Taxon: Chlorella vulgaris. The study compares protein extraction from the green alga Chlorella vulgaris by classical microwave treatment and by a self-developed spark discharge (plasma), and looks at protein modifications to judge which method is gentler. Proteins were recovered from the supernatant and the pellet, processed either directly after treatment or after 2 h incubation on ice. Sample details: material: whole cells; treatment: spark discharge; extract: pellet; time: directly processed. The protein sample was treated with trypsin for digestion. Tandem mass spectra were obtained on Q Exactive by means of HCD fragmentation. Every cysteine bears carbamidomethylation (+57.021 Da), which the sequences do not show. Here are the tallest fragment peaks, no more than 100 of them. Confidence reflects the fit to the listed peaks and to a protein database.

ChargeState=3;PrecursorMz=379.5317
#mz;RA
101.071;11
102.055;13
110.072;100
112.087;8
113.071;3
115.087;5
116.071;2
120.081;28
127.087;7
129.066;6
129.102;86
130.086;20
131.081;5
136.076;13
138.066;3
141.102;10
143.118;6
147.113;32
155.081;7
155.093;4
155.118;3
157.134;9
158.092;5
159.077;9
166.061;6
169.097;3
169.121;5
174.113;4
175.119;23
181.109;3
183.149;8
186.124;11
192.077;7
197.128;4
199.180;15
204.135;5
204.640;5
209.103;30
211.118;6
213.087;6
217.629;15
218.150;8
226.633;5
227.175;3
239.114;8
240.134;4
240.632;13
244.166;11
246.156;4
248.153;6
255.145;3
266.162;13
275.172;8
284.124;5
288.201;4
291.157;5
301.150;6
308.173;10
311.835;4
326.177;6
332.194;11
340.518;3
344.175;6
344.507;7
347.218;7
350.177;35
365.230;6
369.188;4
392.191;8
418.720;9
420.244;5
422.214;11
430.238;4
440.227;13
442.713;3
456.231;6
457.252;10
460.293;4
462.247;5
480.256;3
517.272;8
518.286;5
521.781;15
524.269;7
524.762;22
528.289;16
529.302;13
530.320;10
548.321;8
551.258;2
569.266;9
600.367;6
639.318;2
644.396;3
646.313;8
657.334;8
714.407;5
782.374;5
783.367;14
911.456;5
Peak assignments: 301.150 is y3, 457.252 is y4, 528.289 is y5, 657.334 is y6, 266.162 is b2, 365.230 is b3, 480.256 is b4, 240.632 is b4²⁺, 418.720 is b7²⁺, 524.269 is b9²⁺, 284.124 is y3-NH3, 440.227 is y4-NH3, 639.318 is y6-H2O, 248.153 is b2-H2O, 347.218 is b3-H2O, 174.113 is b3-H2O²⁺, 462.247 is b4-H2O, 102.055 is imm E, 110.072 is imm H, 112.087 is imm R-NH3
Assignment: HKVDEARPNA (almost certain, 99%)
Monoisotopic mass: 1135.5734 Da
Bond coverage: 7 of 9
Source protein: Antifreeze protein (hiC12, Q9SLP7)
Organism: Chlorella vulgaris
Observed mass: 1135.573 Da
Termini: one end was not made by the enzyme
Stretches of unproven order: H1-K2, P8-N9